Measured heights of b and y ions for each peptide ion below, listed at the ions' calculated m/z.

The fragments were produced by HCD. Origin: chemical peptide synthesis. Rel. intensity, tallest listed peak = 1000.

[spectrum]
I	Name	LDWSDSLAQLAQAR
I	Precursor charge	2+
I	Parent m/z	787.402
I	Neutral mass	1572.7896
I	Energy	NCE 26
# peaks
757.432, 1000 y7; 1159.607, 530 y11; 558.336, 390 y5; 686.394, 390 y6; 374.215, 370 y3; 445.252, 370 y4; 1072.575, 370 y10; 957.548, 320 y9; 175.119, 220 y1; 1016.468, 220 b9;
870.516, 170 y8; 246.156, 150 y2; 704.289, 150 b6; 1129.552, 130 b10; 502.230, 110 b4; 673.347, 110 y12 2+; 1345.686, 110 y12; 730.860, 100 y13 2+

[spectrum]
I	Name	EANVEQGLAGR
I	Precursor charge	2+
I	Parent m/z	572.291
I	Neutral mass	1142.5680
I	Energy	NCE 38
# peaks
730.384, 1000 y7; 601.342, 560 y6; 473.283, 510 y5; 315.130, 270 b3; 175.119, 260 y1; 303.178, 240 y3; 829.453, 230 y8; 943.496, 170 y9; 201.087, 110 b2; 232.140, 110 y2;
416.262, 60 y4

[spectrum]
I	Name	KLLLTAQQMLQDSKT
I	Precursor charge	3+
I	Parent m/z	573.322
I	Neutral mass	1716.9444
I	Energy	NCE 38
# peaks
691.362, 1000 y6; 640.439, 900 b6; 120.066, 800 y1; 335.193, 800 y3; 450.219, 800 y4; 468.354, 800 b4; 569.402, 750 b5; 248.160, 700 y2; 578.278, 700 y5; 768.498, 700 b7;
355.270, 550 b3; 896.556, 550 b8; 822.403, 450 y7; 242.186, 250 b2; 950.461, 150 y8; 1027.597, 150 b9; 384.753, 100 b7 2+; 448.782, 100 b8 2+

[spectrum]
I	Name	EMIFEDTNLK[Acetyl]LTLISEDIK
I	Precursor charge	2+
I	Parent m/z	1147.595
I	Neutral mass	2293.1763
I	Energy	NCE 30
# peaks
591.298, 1000 y5; 261.090, 890 b2; 918.514, 800 y8; 1031.598, 700 y9; 1201.704, 690 y10; 704.383, 460 y6; 374.174, 360 b3; 260.197, 330 y2; 817.467, 280 y7; 147.113, 190 y1;
1428.831, 170 y12; 1314.788, 100 y11; 1773.948, 100 y15; 375.224, 90 y3; 1644.905, 90 y14; 1093.487, 80 b9; 504.266, 60 y4; 650.285, 60 b5

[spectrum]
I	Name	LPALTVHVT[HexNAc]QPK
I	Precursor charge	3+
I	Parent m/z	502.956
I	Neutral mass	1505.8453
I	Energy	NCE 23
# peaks
697.388, 1000 y11 2+; 648.862, 720 y10 2+; 211.144, 200 b2; 613.343, 120 y9 2+; 244.166, 80 y2; 282.181, 40 b3; 366.724, 40 b7 2+; 456.743, 40 y6 2+; 556.801, 40 y8 2+; 676.351, 40 y4;
775.420, 40 y5

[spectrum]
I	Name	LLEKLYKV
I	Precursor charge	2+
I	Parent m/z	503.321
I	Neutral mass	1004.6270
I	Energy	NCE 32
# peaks
779.466, 1000 y6; 227.175, 580 b2; 892.550, 430 y7; 246.181, 390 y2; 446.779, 360 y7 2+; 650.424, 350 y5; 484.313, 300 b4; 409.245, 280 y3; 597.397, 240 b5; 522.329, 230 y4;
760.460, 230 b6; 118.086, 150 y1; 390.237, 100 y6 2+; 356.218, 90 b3; 444.781, 50 b7 2+; 325.715, 30 y5 2+; 888.555, 30 b7

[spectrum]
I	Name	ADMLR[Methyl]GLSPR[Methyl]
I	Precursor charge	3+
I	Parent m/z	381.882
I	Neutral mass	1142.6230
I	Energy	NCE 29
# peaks
479.287, 1000 y8 2+; 536.800, 870 y9 2+; 413.767, 310 y7 2+; 543.325, 160 y5; 189.135, 120 y1; 187.071, 100 b2; 357.224, 80 y6 2+; 373.219, 60 y3; 286.187, 50 y2; 486.303, 20 y4